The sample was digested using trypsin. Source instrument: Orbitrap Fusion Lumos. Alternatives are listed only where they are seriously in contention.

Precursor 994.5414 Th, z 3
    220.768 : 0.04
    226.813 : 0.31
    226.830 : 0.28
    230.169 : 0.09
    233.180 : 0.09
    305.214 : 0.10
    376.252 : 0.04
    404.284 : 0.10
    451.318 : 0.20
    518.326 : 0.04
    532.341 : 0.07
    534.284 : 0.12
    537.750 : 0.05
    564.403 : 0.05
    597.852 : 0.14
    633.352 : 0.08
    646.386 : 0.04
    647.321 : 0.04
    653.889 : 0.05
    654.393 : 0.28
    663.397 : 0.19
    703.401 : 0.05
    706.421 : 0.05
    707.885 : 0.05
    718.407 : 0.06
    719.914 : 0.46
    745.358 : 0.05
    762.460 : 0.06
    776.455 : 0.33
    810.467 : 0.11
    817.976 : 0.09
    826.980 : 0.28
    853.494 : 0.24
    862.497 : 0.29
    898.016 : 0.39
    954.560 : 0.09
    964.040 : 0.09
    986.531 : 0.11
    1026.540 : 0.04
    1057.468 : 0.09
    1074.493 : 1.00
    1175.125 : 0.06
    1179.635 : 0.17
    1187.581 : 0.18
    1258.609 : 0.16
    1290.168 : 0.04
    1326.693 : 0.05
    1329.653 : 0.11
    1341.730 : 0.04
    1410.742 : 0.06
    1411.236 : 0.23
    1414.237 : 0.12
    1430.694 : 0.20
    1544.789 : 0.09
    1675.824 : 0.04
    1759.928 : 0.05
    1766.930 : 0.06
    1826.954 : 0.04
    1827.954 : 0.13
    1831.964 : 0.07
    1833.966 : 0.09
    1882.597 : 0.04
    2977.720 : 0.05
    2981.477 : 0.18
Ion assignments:
mz,ion
647.321,y5
1074.493,y10
537.750,y10^2+
1187.581,y11
1258.609,y12
1329.653,y13
1430.694,y14
1175.125,y19^2+
404.284,b1
518.326,b2
633.352,b3
597.852,b5^2+
654.393,b6^2+
719.914,b7^2+
776.455,b8^2+
826.980,b9^2+
862.497,b10^2+
898.016,b11^2+
954.560,b12^2+
1057.468,y10-NH3
817.976,b9-H2O^2+
853.494,b10-H2O^2+
305.214,cleaved tag
Peptide candidates:
  (tmtpro)-VNDK(tmtpro)ELMITAALPGSGEWGTQR 99%
Chemical formula: C118[13C]14H215N31[15N]4O40S | Calculated monoisotopic mass: 2980.5937 Da | Precursor error: +2.9 ppm | Cleavages seen: 12 of 21 | Observed mass: 2980.602 Da